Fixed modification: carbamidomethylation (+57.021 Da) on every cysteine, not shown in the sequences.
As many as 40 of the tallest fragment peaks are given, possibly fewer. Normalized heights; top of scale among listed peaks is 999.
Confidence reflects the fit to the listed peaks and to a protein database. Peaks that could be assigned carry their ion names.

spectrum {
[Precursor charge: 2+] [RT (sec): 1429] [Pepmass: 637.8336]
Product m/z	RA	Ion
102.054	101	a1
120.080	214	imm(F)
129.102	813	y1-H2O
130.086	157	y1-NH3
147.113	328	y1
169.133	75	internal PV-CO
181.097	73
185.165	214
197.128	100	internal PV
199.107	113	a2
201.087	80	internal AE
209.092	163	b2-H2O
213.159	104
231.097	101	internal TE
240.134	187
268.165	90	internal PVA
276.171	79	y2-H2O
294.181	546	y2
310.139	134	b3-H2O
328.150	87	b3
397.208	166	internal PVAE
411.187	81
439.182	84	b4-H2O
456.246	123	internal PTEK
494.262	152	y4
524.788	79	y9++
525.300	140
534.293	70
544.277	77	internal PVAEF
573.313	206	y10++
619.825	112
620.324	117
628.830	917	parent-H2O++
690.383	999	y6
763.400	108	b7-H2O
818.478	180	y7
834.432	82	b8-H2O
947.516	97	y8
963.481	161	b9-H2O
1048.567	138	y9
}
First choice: EPTEKPVAEFK
Reliability: 99%
Calculated mass: 1273.6554 Da; Backbone bonds with an ion: 8 of 10; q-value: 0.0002; Cleavage: one end was not made by the enzyme; Residues the ladder does not order: P6-V7, A8-E9

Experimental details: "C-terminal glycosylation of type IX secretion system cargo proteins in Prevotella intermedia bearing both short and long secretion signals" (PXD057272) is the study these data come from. Sample organism: Prevotella intermedia ATCC 25611 = DSM 20706. Experimental condition: strain: ATCC 25611; medium: brain-heart infusion and tryptic soy broth with hemin, vitamin K and cysteine; time: 24 h growth. Proteins were digested with trypsin. Analysis was carried out on Orbitrap Fusion Lumos.